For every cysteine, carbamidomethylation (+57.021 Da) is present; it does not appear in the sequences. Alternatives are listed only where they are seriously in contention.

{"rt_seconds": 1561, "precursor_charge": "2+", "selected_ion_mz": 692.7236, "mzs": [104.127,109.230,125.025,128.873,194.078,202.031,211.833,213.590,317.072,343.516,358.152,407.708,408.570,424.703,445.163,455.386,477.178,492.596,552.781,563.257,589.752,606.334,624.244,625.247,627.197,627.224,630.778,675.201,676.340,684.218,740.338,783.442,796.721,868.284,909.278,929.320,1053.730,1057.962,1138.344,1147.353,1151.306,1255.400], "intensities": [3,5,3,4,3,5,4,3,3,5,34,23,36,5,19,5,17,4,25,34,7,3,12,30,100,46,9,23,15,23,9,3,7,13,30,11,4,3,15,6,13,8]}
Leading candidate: MPECY[+79.9663]FY[+79.9663]SK
Assignment confidence: 60%
Alternative assignments: MPECY[+79.9663]FYS[+79.9663]K (35%)
Same sequence; the site is what is uncertain.
Observed mass: 1383.433 Da
Peak identities under the best match: 477.178 y_3, 624.244 y_4, 627.197 y_8 2+, 1151.306 b_7, 1138.344 y_7-H2O, 684.218 parent-NH3 2+

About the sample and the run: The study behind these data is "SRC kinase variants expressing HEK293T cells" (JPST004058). This sample is of Homo sapiens origin. The sample: strain: HEK293T; material: cell lysate; extract: TiO2 phosphopeptide enrichment. Peptides were produced with trypsin as the protease.